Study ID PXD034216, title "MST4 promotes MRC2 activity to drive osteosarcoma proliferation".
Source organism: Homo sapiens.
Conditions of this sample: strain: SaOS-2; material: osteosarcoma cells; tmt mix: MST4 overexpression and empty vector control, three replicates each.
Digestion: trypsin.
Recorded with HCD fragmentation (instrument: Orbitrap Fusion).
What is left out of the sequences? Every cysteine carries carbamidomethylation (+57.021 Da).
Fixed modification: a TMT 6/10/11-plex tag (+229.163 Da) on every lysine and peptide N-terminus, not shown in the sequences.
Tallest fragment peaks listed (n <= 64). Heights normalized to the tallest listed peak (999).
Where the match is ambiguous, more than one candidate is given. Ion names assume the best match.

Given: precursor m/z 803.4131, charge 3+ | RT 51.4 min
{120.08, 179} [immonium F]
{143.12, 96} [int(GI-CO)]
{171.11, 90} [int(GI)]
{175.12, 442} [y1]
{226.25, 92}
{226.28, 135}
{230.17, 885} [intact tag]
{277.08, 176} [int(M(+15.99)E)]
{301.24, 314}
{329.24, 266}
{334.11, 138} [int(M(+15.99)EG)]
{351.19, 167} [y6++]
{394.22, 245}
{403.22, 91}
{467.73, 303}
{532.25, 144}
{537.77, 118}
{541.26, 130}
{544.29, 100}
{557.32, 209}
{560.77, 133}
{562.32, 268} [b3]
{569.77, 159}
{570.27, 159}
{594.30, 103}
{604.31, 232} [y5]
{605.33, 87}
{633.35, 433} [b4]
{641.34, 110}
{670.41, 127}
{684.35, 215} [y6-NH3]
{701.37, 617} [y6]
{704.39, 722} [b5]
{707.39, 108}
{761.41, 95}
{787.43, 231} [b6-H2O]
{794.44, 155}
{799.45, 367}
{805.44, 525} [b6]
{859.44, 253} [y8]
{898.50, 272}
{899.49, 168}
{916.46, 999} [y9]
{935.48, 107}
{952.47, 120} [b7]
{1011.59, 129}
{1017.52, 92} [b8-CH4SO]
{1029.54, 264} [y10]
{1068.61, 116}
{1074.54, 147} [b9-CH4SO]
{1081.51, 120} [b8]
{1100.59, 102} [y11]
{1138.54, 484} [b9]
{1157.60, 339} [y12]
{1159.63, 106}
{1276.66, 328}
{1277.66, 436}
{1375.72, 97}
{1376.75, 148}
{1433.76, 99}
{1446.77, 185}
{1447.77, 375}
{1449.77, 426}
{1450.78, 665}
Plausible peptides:
1. FGQAATM(+15.99)EGIGAIGGTPPAFNR (prob. 0.99)
PTMs: oxidation on M7; Elemental formula: C103[13C]4H167N28[15N]O32S; Monoisotopic mass: 2407.2157 Da; Bond coverage: 15 of 21; Protein match: Non-POU domain-containing octamer-binding protein (NONO, Q15233); Position in protein: 435-456; Observed mass: 2407.217 Da